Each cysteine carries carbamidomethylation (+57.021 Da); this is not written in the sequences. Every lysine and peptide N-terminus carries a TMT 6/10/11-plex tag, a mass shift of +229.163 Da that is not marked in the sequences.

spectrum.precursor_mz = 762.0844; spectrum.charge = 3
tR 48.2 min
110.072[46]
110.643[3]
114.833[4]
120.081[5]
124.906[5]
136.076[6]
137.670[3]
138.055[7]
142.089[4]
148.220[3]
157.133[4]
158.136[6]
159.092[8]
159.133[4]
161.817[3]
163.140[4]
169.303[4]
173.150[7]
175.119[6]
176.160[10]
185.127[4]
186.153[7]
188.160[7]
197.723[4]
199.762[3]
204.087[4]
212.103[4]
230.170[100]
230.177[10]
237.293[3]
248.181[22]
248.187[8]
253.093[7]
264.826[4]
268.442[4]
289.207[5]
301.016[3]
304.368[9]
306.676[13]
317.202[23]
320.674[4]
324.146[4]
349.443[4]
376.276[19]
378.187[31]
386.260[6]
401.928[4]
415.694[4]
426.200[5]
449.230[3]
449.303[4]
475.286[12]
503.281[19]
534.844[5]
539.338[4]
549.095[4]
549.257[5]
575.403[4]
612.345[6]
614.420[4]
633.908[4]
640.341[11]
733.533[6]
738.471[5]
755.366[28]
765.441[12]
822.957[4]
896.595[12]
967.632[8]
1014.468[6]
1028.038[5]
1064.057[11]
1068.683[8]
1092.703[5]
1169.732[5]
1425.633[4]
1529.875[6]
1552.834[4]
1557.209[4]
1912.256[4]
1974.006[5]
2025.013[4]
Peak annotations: immonium H 110.07 | immonium Y 136.08 | immonium W 159.09 | cleaved tag 230.17 | int. HD 253.09 | a1 289.21 | b1 317.20 | b3(2+) 320.67 | int. WH 324.15 | y1 376.28 | b4(2+) 378.19 | a2 475.29 | b2 503.28 | y5(2+) 534.84 | b7-H2O(2+) 549.26 | a3 612.35 | b3 640.34 | y2 733.53 | b4 755.37 | y9(2+) 765.44 | y10(2+) 822.96 | y3 896.60 | y4 967.63 | b6 1014.47 | y5 1068.68 | y6 1169.73 | y9 1529.88
Potential peptides:
1. SWHDMQTTTAYKK	99%
PTMs: only the fixed ones | Formula: C94[13C]12H165N22[15N]3O28S | Error: +1.0 ppm | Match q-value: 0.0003 | Neutral mass: 2283.231 Da | Order not shown by the fragments: M5-Q6

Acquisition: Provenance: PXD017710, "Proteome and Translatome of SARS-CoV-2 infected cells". Sample source (organism): Homo sapiens. Experimental condition: run type: fraction series; material: cells; fraction: 8. Enzyme: trypsin. Acquisition: HCD on Q Exactive HF.